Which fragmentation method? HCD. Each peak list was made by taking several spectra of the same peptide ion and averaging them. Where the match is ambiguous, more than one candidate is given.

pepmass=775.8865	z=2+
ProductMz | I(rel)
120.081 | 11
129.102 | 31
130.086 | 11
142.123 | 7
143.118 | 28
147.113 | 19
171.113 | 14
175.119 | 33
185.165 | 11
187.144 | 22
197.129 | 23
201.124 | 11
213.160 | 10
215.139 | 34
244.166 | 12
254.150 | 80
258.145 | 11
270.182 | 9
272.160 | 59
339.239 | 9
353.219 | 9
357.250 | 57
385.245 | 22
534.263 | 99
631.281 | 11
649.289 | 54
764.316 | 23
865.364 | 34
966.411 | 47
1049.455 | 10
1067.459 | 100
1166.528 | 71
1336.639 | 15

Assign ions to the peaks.
175.119 y1+; 534.263 y6+; 649.289 y7+; 764.316 y8+; 865.364 y9+; 966.411 y10+; 1067.459 y11+; 1166.528 y12+; 1336.639 y14+; 215.139 b2+; 272.160 b3+; 385.245 b4+; 631.281 y7-H2O+; 1049.455 y11-H2O+; 197.129 b2-H2O+; 254.150 b3-H2O+; 187.144 a2+; 244.166 a3+; 357.250 a4+; 143.118 int(GI-CO); 171.113 int(GI); 185.165 int(IV-CO); 201.124 int(VT); 213.160 int(IV); 270.182 int(GIV)

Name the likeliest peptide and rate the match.
LTGIVTTTDN[Deamidated]GGSTGR (firm, 99%)

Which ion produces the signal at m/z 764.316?
What appears at m/z 764.316 is y8+, namely the last 8 residues (DNGGSTGR), charge 1+.

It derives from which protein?
Putative gluconeogenesis factor (ybhK, P75767), residues 35 to 50.